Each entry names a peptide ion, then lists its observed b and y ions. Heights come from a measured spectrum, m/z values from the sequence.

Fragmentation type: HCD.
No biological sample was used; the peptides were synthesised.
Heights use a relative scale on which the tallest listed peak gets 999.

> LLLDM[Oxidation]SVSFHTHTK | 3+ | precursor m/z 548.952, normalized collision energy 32
pico 147.113 intens. 94 y1 / pico 227.175 intens. 825 b2 / pico 248.160 intens. 259 y2 / pico 340.259 intens. 23 b3 / pico 385.219 intens. 189 y3 /
pico 385.701 intens. 16 y6++ / pico 429.217 intens. 70 y7++ / pico 455.286 intens. 17 b4 / pico 478.751 intens. 56 y8++ / pico 486.267 intens. 275 y4 /
pico 522.267 intens. 143 y9++ / pico 595.785 intens. 488 y10++ / pico 623.326 intens. 280 y5 / pico 653.298 intens. 789 y11++ / pico 689.354 intens. 11 b6 /
pico 709.840 intens. 999 y12++ / pico 766.382 intens. 241 y13++ / pico 770.394 intens. 190 y6 / pico 857.426 intens. 865 y7 / pico 956.495 intens. 209 y8 /
pico 1043.527 intens. 343 y9 / pico 1190.562 intens. 40 y10 / pico 1305.589 intens. 44 y11

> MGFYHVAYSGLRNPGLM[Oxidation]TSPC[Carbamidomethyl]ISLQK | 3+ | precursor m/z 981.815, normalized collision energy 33
pico 147.113 intens. 240 y1 / pico 189.069 intens. 206 b2 / pico 275.171 intens. 462 y2 / pico 336.138 intens. 703 b3 / pico 388.255 intens. 239 y3 /
pico 475.287 intens. 671 y4 / pico 588.372 intens. 127 y5 / pico 636.260 intens. 999 b5 / pico 691.837 intens. 82 b12++ / pico 735.328 intens. 928 b6 /
pico 748.859 intens. 211 b13++ / pico 797.385 intens. 92 b14++ / pico 806.365 intens. 392 b7 / pico 825.896 intens. 140 b15++ / pico 845.455 intens. 579 y7 /
pico 882.438 intens. 338 b16++ / pico 932.487 intens. 250 y8 / pico 944.493 intens. 109 y17++ / pico 969.429 intens. 184 b8 / pico 1049.995 intens. 152 b19++ /
pico 1069.540 intens. 177 y19++ / pico 1105.059 intens. 529 y20++ / pico 1154.593 intens. 278 y21++ / pico 1180.570 intens. 95 y10 / pico 1278.595 intens. 99 b23++ /
pico 1382.667 intens. 93 b12 / pico 1496.710 intens. 102 b13

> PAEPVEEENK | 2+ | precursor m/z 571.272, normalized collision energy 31
pico 147.113 intens. 73 y1 / pico 169.097 intens. 641 b2 / pico 261.156 intens. 105 y2 / pico 298.140 intens. 718 b3 / pico 374.180 intens. 13 y6++ /
pico 390.198 intens. 58 y3 / pico 395.193 intens. 36 b4 / pico 422.706 intens. 117 y7++ / pico 487.227 intens. 31 y8++ / pico 494.261 intens. 35 b5 /
pico 519.241 intens. 99 y4 / pico 522.746 intens. 14 y9++ / pico 623.304 intens. 38 b6 / pico 648.284 intens. 133 y5 / pico 747.352 intens. 68 y6 /
pico 752.346 intens. 36 b7 / pico 844.405 intens. 999 y7 / pico 881.389 intens. 30 b8 / pico 973.447 intens. 241 y8 / pico 995.432 intens. 26 b9 /
pico 1044.484 intens. 231 y9

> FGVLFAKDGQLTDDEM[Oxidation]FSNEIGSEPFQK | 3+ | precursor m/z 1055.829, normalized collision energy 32
pico 147.113 intens. 50 y1 / pico 205.097 intens. 185 b2 / pico 260.150 intens. 11 y4++ / pico 275.171 intens. 147 y2 / pico 304.166 intens. 384 b3 /
pico 417.250 intens. 102 b4 / pico 422.240 intens. 90 y3 / pico 519.293 intens. 999 y4 / pico 564.318 intens. 43 b5 / pico 635.355 intens. 52 b6 /
pico 648.335 intens. 82 y5 / pico 735.367 intens. 84 y6 / pico 763.450 intens. 26 b7 / pico 792.389 intens. 451 y7 / pico 818.896 intens. 17 b15++ /
pico 878.477 intens. 31 b8 / pico 905.473 intens. 202 y8 / pico 935.499 intens. 25 b9 / pico 1034.515 intens. 59 y9 / pico 1063.557 intens. 57 b10 /
pico 1148.558 intens. 76 y10 / pico 1176.641 intens. 50 b11 / pico 1235.590 intens. 122 y11 / pico 1277.689 intens. 22 b12 / pico 1382.659 intens. 60 y12 /
pico 1392.716 intens. 25 b13 / pico 1507.743 intens. 22 b14 / pico 1636.785 intens. 23 b15

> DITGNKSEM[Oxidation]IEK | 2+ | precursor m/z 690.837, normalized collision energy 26
pico 147.113 intens. 218 y1 / pico 229.118 intens. 200 b2 / pico 276.155 intens. 179 y2 / pico 330.166 intens. 90 b3 / pico 387.187 intens. 7 b4 /
pico 389.239 intens. 57 y3 / pico 496.721 intens. 52 b9++ / pico 497.747 intens. 45 y8++ / pico 501.230 intens. 46 b5 / pico 526.258 intens. 167 y9++ /
pico 536.275 intens. 80 y4 / pico 553.263 intens. 22 b10++ / pico 576.782 intens. 999 y10++ / pico 617.785 intens. 24 b11++ / pico 629.325 intens. 30 b6 /
pico 633.324 intens. 349 y11++ / pico 665.317 intens. 42 y5 / pico 716.357 intens. 29 b7 / pico 752.349 intens. 260 y6 / pico 845.400 intens. 70 b8 /
pico 880.444 intens. 105 y7 / pico 992.435 intens. 96 b9 / pico 994.487 intens. 71 y8 / pico 1051.509 intens. 204 y9 / pico 1105.519 intens. 98 b10 /
pico 1152.557 intens. 195 y10 / pico 1234.562 intens. 142 b11

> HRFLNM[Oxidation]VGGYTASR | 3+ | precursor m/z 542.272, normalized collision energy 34
pico 147.587 intens. 7 b2++ / pico 175.119 intens. 73 y1 / pico 217.622 intens. 5 y4++ / pico 221.121 intens. 13 b3++ / pico 262.151 intens. 24 y2 /
pico 277.664 intens. 29 b4++ / pico 294.167 intens. 59 b2 / pico 299.153 intens. 10 y5++ / pico 333.188 intens. 74 y3 / pico 334.685 intens. 537 b5++ /
pico 408.203 intens. 813 b6++ / pico 434.236 intens. 193 y4 / pico 441.236 intens. 21 b3 / pico 457.737 intens. 49 b7++ / pico 486.248 intens. 33 b8++ /
pico 514.758 intens. 28 b9++ / pico 554.320 intens. 55 b4 / pico 596.290 intens. 6 b10++ / pico 597.299 intens. 91 y5 / pico 654.321 intens. 249 y6 /
pico 668.363 intens. 256 b5 / pico 711.342 intens. 999 y7 / pico 744.375 intens. 23 y13++ / pico 810.410 intens. 169 y8 / pico 815.398 intens. 99 b6 /
pico 914.466 intens. 6 b7 / pico 957.446 intens. 5 y9 / pico 971.488 intens. 5 b8 / pico 1028.509 intens. 12 b9

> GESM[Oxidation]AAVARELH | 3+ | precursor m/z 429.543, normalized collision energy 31
pico 156.077 intens. 999 y1 / pico 187.071 intens. 481 b2 / pico 269.161 intens. 166 y2 / pico 274.103 intens. 54 b3 / pico 313.174 intens. 48 y5++ /
pico 362.709 intens. 185 y6++ / pico 398.227 intens. 334 y7++ / pico 433.746 intens. 728 y8++ / pico 507.263 intens. 230 y9++ / pico 550.779 intens. 426 y10++ /
pico 554.305 intens. 58 y4 / pico 625.342 intens. 368 y5 / pico 724.410 intens. 262 y6 / pico 795.447 intens. 232 y7 / pico 866.484 intens. 336 y8

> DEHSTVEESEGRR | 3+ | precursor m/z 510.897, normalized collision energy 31
pico 175.119 intens. 48 y1 / pico 194.624 intens. 63 y3++ / pico 245.077 intens. 45 b2 / pico 302.662 intens. 155 y5++ / pico 367.183 intens. 88 y6++ /
pico 382.136 intens. 176 b3 / pico 469.168 intens. 37 b4 / pico 481.239 intens. 85 y8++ / pico 531.762 intens. 207 y9++ / pico 575.278 intens. 999 y10++ /
pico 643.808 intens. 440 y11++

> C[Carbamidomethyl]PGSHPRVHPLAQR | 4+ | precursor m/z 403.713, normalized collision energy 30
pico 175.119 intens. 359 y1 / pico 292.679 intens. 999 y5++ / pico 303.178 intens. 67 y2 / pico 374.215 intens. 896 y3 / pico 433.246 intens. 51 y11+++ /
pico 452.253 intens. 250 y12+++ / pico 484.604 intens. 627 y13+++ / pico 487.299 intens. 632 y4 / pico 514.746 intens. 142 b9++ / pico 537.320 intens. 669 y9++ /
pico 584.352 intens. 388 y5 / pico 605.849 intens. 121 y10++ / pico 649.365 intens. 121 y11++ / pico 677.876 intens. 461 y12++ / pico 891.425 intens. 43 b8

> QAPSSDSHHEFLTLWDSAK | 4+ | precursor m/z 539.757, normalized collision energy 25
pico 147.113 intens. 49 y1 / pico 200.103 intens. 117 b2 / pico 303.648 intens. 148 y5++ / pico 305.182 intens. 106 y3 / pico 360.190 intens. 228 y6++ /
pico 410.714 intens. 31 y7++ / pico 420.209 intens. 303 y4 / pico 479.885 intens. 33 b13+++ / pico 606.288 intens. 999 y5 / pico 612.257 intens. 208 b11++ /
pico 646.959 intens. 48 b17+++ / pico 652.974 intens. 330 y17+++ / pico 668.799 intens. 271 b12++ / pico 673.841 intens. 33 y11++ / pico 719.372 intens. 418 y6 /
pico 820.420 intens. 331 y7

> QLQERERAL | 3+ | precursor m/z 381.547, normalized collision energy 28
pico 132.102 intens. 39 y1 / pico 203.139 intens. 24 y2 / pico 242.150 intens. 24 b2 / pico 322.696 intens. 169 y5++ / pico 328.180 intens. 2 b5++ /
pico 359.240 intens. 43 y3 / pico 387.217 intens. 505 y6++ / pico 451.246 intens. 999 y7++ / pico 470.752 intens. 6 b7++ / pico 488.283 intens. 61 y4 /
pico 506.270 intens. 27 b8++ / pico 507.788 intens. 333 y8++ / pico 784.395 intens. 3 b6

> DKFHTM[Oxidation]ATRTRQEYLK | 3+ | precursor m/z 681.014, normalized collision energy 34
pico 147.113 intens. 331 y1 / pico 244.129 intens. 168 b2 / pico 260.197 intens. 87 y2 / pico 391.198 intens. 130 b3 / pico 633.352 intens. 56 y10++ /
pico 680.361 intens. 248 y5 / pico 681.341 intens. 999 b11++ / pico 757.393 intens. 166 y12++ / pico 825.923 intens. 133 y13++ / pico 899.457 intens. 209 y14++